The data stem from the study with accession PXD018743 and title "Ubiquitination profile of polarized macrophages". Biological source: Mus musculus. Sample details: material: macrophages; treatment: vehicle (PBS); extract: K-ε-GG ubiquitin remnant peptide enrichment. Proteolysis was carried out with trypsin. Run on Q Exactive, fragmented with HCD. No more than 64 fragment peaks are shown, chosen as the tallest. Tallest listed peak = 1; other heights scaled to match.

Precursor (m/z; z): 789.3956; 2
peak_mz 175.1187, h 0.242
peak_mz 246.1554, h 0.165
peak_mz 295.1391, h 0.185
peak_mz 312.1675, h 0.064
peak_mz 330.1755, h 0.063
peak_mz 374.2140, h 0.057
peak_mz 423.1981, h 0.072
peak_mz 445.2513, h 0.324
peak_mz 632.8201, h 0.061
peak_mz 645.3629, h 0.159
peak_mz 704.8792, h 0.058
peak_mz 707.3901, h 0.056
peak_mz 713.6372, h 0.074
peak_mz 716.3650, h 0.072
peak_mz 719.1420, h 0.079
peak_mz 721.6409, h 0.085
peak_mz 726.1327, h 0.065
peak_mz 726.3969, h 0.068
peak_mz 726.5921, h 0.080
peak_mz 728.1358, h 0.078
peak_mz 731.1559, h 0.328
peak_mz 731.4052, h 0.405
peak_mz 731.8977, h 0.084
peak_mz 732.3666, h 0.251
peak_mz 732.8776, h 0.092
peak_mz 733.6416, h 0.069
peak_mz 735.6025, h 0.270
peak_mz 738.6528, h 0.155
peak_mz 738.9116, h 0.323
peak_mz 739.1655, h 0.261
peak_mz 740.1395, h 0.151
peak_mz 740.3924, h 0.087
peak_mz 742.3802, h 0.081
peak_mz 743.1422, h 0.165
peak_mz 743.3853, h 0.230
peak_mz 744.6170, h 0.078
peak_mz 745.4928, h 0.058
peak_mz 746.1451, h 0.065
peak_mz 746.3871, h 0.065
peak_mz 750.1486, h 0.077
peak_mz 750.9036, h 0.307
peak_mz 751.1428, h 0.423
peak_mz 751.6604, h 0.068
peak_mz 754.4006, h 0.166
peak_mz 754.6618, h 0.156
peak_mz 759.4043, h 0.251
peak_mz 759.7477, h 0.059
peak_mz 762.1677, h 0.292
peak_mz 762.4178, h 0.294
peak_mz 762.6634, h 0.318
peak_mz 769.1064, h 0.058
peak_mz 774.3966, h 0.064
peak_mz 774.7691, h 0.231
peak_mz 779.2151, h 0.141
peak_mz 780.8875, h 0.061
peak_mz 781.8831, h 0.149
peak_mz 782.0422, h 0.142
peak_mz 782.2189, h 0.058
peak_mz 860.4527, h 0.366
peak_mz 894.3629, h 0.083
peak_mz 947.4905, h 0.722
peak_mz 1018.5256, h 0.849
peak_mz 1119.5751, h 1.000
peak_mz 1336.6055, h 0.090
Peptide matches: {"(ac)-SSK(gg)TASTNSIAQAR": "firm"}
Modifications: acetylation on the N-terminus and a diglycine remnant of ubiquitin on K3 | Molecular formula: C62H108N22O26 | Precursor error: -2.4 ppm | Matched intensity: 37% | Bonds covered: 10 of 13 | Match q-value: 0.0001 | Protein match: Guanine nucleotide-binding protein G(I)/G(S)/G(O) subunit gamma-12 (Gng12, Q9DAS9) | Location: 2-15 | Species: Mus musculus
Peak annotations: 175.1187 -> y1 +R | 246.1554 -> y2 +A | 374.2140 -> y3 +Q | 445.2513 -> y4 +A | 645.3629 -> y6 +SI | 759.4043 -> y7 +N | 860.4527 -> y8 +T | 947.4905 -> y9 +S | 1018.5256 -> y10 +A | 1119.5751 -> y11 +T | 742.3802 -> y7-17 | 716.3650 -> y13-17^2 | 780.8875 -> parent-17^2